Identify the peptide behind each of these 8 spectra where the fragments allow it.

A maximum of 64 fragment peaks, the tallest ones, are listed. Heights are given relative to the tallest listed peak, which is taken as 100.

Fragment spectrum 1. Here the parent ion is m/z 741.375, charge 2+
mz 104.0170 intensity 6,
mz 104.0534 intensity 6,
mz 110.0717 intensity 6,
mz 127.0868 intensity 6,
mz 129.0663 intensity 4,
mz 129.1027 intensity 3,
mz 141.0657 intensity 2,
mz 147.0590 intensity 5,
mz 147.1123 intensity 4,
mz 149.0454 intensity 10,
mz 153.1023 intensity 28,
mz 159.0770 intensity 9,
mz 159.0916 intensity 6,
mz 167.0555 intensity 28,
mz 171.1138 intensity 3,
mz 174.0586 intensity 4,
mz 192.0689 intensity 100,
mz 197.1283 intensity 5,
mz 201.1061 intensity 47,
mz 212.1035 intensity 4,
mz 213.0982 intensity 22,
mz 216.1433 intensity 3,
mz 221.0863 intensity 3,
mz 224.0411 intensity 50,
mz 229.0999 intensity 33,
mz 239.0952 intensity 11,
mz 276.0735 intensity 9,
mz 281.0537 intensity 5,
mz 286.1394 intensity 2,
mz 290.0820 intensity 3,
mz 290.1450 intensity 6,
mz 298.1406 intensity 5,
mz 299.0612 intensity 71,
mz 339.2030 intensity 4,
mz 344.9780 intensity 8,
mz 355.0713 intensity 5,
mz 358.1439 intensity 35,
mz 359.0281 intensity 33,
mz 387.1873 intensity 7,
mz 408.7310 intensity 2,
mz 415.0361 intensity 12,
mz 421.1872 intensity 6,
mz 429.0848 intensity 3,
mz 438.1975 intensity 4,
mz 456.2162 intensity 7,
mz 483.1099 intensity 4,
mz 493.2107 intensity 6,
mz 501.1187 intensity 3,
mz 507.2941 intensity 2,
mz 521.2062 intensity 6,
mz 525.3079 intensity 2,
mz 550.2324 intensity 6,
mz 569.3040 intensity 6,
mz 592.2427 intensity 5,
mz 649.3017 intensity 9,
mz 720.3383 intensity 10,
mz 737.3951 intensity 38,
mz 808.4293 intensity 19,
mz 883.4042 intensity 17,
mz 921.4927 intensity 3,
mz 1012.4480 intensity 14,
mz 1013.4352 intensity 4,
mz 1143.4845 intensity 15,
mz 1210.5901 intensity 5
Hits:
1) TGIDC[+71.0371]LAPALGSVHG: 0.90
Protein match: Probable fructose-bisphosphate aldolase (fbaA, P13243)
Annotated peaks:
mz,ion
737.3951,y8
213.0982,y2
808.4293,y9
159.0770,b2
456.2162,y5
387.1873,b4
110.0717,immonium H
569.3040,y6
1210.5901,y12
141.0657,b2-H2O

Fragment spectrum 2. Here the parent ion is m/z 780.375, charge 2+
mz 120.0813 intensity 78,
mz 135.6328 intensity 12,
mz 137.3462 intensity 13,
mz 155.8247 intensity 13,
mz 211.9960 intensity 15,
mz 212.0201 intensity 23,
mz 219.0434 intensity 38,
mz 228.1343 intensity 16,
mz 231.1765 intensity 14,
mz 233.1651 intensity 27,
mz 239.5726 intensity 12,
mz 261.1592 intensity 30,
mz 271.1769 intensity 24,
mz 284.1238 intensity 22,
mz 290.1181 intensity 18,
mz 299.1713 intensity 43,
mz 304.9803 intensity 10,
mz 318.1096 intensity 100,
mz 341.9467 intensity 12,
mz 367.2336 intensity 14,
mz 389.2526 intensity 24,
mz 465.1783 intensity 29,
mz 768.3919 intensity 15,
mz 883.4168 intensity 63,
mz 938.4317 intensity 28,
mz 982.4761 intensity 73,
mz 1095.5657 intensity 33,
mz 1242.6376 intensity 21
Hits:
1) DCVFLVDTYDTLR: 0.90
Protein match: Nicotinate phosphoribosyltransferase (pncB, O32090)
Annotated peaks:
mz,ion
318.1096,b3
120.0813,immonium F
982.4761,y8
883.4168,y7
219.0434,b2
1095.5657,y9
261.1592,internal FL
465.1783,b4
233.1651,internal FL-CO
389.2526,y3
271.1769,y2-NH3
1242.6376,y10
290.1181,a3
768.3919,y6

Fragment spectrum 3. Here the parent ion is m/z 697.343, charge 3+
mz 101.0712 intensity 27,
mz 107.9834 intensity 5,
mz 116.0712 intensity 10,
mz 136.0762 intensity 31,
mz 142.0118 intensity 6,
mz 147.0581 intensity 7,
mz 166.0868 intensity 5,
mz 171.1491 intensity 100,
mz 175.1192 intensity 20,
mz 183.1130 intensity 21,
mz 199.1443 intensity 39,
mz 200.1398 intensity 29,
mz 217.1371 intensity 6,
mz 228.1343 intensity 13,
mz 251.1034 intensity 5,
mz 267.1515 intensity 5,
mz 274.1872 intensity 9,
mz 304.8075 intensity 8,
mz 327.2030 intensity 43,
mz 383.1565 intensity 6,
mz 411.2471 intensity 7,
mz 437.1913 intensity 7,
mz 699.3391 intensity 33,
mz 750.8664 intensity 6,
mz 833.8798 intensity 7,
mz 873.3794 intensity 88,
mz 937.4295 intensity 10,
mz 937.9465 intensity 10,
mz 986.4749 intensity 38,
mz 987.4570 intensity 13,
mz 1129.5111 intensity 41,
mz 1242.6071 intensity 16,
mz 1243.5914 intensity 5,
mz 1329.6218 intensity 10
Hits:
1) VVQVGDYSLE[+14.0157]LC[+71.0371]GGC[+71.0371]HVR: 0.40
Annotated peaks:
mz,ion
171.1491,a2
873.3794,y7
327.2030,b3
1129.5111,y9
199.1443,b2
986.4749,y8
699.3391,y6
136.0762,immonium Y
200.1398,internal VQ-CO
101.0712,immonium Q
175.1192,y1
1242.6071,y10
228.1343,internal VQ
987.4570,y17-NH3^2
1329.6218,y11
937.4295,y16-H2O^2
274.1872,y2
411.2471,y3
437.1913,y7^2
251.1034,internal YS

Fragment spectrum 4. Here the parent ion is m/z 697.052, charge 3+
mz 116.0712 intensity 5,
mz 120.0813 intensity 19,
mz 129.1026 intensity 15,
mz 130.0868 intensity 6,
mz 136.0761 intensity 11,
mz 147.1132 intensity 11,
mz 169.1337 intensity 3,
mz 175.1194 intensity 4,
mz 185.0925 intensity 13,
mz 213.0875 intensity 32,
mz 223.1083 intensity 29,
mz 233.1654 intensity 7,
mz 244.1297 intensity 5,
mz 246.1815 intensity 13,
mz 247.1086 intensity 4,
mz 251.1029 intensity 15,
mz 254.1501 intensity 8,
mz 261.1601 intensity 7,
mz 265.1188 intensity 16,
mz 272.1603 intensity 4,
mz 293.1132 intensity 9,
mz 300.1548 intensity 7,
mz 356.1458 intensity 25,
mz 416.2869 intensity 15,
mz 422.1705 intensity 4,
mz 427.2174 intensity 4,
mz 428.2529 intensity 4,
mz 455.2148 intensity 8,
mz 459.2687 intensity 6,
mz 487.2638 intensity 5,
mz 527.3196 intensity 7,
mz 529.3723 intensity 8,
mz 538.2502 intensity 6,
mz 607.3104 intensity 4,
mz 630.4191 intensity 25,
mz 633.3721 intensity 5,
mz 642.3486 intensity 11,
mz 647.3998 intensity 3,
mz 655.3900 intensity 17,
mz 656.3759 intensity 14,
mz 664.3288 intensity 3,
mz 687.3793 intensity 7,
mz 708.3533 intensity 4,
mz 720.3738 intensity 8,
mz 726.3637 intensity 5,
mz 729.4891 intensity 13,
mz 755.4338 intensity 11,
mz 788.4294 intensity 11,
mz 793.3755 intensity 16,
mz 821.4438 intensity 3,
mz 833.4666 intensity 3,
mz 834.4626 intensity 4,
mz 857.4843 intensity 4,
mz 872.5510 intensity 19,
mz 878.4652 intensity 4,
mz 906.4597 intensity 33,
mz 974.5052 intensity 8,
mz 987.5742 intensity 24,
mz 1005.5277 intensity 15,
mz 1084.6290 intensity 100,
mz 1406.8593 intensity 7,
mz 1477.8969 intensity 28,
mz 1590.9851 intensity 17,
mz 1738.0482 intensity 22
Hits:
1) SYIDKGELVPDE(me)VTIGIVK: 0.85
Explained intensity: 62%; Protein match: Adenylate kinase (adk, P16304); Order not shown by the fragments: S1-Y2, I3-K5, G16-I17
Annotated peaks:
mz,ion
1084.6290,y10
906.4597,b8
213.0875,internal PD
223.1083,a2
630.4191,y6
356.1458,internal PDE(me)
987.5742,y9
872.5510,y8
793.3755,b7
129.1026,y1-H2O
251.1029,b2
1005.5277,b9
416.2869,y4
185.0925,internal PD-CO
729.4891,y7
246.1815,y2
136.0761,immonium Y
147.1132,y1
529.3723,y5
455.2148,internal VPDE(me)
254.1501,internal TIG-H2O
300.1548,internal GEL
130.0868,y1-NH3
244.1297,internal DK
272.1603,internal TIG
428.2529,internal KGEL
607.3104,b5
878.4652,a8
664.3288,b6

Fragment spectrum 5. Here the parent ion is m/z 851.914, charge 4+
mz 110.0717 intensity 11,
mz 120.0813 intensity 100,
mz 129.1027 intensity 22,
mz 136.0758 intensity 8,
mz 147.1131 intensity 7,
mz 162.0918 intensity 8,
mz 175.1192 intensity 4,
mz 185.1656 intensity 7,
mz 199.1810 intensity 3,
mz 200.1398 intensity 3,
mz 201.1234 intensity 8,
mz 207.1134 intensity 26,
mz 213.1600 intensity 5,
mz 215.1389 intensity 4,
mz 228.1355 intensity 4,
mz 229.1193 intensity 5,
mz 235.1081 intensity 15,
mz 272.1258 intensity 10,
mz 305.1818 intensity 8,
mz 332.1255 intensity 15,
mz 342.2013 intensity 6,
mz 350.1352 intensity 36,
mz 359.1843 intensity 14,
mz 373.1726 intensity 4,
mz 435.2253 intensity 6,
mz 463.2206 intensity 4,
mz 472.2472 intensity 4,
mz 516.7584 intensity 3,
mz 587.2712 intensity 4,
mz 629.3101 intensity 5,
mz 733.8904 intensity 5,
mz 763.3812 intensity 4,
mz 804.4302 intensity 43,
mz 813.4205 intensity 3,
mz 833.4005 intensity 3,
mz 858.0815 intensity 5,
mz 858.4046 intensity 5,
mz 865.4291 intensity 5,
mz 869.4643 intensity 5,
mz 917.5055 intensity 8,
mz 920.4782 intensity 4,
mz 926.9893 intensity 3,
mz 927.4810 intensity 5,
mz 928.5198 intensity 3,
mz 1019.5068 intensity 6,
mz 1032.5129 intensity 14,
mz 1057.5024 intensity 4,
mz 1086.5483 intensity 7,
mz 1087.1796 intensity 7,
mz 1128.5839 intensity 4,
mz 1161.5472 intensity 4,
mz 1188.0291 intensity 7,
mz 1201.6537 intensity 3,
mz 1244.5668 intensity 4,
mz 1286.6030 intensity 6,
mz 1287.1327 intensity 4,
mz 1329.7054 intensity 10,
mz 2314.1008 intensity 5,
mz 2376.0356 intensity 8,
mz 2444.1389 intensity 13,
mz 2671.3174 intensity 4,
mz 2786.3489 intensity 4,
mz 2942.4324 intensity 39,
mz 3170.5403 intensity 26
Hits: no peptide assigned

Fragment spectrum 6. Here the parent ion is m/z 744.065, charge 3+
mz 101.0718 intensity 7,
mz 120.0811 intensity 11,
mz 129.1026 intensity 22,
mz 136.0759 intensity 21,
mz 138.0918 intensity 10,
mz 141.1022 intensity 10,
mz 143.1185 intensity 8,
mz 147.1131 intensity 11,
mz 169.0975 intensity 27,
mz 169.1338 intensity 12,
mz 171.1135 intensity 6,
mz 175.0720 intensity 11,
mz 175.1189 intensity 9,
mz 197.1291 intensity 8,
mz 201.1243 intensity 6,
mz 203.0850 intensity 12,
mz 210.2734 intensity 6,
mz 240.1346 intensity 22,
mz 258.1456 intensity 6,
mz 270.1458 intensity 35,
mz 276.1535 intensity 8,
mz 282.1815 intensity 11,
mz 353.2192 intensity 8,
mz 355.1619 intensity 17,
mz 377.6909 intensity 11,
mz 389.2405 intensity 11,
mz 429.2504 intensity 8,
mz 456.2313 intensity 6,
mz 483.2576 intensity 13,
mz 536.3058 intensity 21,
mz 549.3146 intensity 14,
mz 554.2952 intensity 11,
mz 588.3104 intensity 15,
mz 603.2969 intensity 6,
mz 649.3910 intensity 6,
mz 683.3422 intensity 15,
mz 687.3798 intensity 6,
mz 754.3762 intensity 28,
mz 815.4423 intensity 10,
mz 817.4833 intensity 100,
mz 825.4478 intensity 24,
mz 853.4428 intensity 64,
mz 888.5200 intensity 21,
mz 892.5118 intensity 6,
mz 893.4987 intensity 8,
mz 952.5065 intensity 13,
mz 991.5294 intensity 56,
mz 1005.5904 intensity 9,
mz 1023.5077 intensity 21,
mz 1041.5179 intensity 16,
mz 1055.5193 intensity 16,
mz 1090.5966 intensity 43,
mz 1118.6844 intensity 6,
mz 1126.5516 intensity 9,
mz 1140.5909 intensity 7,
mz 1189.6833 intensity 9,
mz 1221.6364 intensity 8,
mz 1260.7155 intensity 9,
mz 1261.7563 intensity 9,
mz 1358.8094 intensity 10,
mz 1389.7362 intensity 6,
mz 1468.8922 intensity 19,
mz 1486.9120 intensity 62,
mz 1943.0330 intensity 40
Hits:
1) SSIPAADKAEAVVCAPALFLEK: 0.90
Protein match: Triosephosphate isomerase (tpiA, P27876)
Annotated peaks:
mz,ion
817.4833,y7
991.5294,y9
1090.5966,y10
1943.0330,y19
270.1458,b3-H2O
169.0975,internal PA
129.1026,y1-H2O
240.1346,internal PAA
1023.5077,b11-H2O
536.3058,y4
888.5200,y8
355.1619,internal PAAD
1041.5179,b11
483.2576,internal PAADK
203.0850,internal VC
120.0811,immonium F
389.2405,y3
147.1131,y1
175.0720,b2
282.1815,internal IPA
554.2952,internal PAADKA
141.1022,internal PA-CO
1260.7155,y12
276.1535,y2
1221.6364,b13-H2O
143.1185,internal AV-CO
353.2192,internal IPAA
429.2504,internal PALF
1140.5909,b12
171.1135,internal AV
258.1456,y2-H2O
649.3910,y5
1389.7362,y13
201.1243,internal SI

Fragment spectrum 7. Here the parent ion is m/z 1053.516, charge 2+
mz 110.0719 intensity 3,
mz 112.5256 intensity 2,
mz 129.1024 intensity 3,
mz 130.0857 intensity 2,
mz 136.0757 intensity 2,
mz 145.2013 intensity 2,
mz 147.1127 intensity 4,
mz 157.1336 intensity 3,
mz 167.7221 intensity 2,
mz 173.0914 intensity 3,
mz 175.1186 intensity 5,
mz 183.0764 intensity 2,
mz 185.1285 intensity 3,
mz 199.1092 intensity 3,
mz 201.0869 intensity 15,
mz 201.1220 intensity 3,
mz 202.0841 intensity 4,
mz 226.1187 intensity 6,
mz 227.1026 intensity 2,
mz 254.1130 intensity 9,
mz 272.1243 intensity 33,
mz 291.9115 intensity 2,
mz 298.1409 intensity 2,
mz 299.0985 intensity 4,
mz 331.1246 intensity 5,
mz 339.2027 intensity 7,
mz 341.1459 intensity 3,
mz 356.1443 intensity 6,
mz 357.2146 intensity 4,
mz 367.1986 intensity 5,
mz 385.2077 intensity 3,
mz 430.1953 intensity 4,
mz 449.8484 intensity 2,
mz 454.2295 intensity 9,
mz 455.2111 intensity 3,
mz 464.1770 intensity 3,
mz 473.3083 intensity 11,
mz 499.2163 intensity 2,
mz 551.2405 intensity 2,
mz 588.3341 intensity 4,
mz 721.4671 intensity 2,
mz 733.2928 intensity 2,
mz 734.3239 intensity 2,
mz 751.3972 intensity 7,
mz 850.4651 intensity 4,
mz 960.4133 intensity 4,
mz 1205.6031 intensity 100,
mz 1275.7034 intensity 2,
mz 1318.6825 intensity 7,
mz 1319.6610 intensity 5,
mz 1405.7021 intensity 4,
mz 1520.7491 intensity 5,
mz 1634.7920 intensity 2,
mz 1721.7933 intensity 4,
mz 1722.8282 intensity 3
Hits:
1) EAALSNN(deam)SIPEEVYDNLVK: 0.95
Explained intensity: 77%; Protein match: Oligopeptidase PepF (pepF, O31605); Order not shown by the fragments: E1-A2, N7-S8, P10-E12, N16-V18
Annotated peaks:
mz,ion
1205.6031,y10
272.1243,b3
201.0869,b2
473.3083,y4
254.1130,b3-H2O
454.2295,b5-H2O
1318.6825,y11
751.3972,y6
356.1443,internal PEE
1520.7491,y13
367.1986,b4-H2O
202.0841,internal SN
147.1127,y1
588.3341,y5
357.2146,a4
430.1953,internal LSNN(deam)
850.4651,y7
129.1024,y1-H2O
385.2077,b4
157.1336,internal AL-CO
173.0914,a2
201.1220,internal LS
455.2111,internal PEEV
199.1092,internal PE-CO
185.1285,internal AL
136.0757,immonium Y
1634.7920,y14
130.0857,y1-NH3
183.0764,b2-H2O
227.1026,internal PE

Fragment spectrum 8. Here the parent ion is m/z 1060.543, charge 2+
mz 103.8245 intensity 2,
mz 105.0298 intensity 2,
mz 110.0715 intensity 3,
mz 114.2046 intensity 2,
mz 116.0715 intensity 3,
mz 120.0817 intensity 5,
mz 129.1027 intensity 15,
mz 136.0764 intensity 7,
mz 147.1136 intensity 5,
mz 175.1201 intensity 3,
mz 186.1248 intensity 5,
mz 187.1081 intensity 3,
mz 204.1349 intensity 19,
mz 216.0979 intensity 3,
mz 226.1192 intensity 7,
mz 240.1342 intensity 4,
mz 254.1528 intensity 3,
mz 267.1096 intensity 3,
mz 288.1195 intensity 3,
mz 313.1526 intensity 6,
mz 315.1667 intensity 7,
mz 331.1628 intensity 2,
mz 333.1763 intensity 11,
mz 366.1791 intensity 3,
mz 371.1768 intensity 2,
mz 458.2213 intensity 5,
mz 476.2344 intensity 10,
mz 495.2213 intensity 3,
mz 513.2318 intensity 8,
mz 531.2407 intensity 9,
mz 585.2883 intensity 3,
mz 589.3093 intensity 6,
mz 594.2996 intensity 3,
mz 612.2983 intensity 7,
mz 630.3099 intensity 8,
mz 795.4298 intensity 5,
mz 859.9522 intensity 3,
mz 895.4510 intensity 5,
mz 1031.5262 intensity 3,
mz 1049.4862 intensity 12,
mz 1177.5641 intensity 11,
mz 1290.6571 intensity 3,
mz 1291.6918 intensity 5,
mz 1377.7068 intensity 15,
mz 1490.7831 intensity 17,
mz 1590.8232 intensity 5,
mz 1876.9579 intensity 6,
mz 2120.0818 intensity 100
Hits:
1) GSVSAEVISLKAEEMIE(me)EGK: 0.90
Explained intensity: 83%; Protein match: Transaldolase (tal, P19669); Order not shown by the fragments: G1-V3, A12-M15
Annotated peaks:
mz,ion
2120.0818,precursor
204.1349,y2
1490.7831,y13
129.1027,y1-H2O
1377.7068,y12
1049.4862,y9
1177.5641,y10
333.1763,y3
476.2344,y4
531.2407,b6
513.2318,b6-H2O
630.3099,b7
226.1192,b3-H2O
315.1667,y3-H2O
612.2983,b7-H2O
589.3093,y5
1876.9579,y17
313.1526,b4-H2O
458.2213,y4-H2O
186.1248,y2-H2O
147.1136,y1
795.4298,y14^2
895.4510,y16^2
1290.6571,y11
859.9522,y15^2
187.1081,y2-NH3
288.1195,internal SAE
331.1628,b4

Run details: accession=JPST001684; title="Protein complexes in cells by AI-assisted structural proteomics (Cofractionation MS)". Taxonomy: Bacillus subtilis subsp. subtilis str. 168. The protease here was trypsin. The experiment used Q Exactive as its mass spectrometer.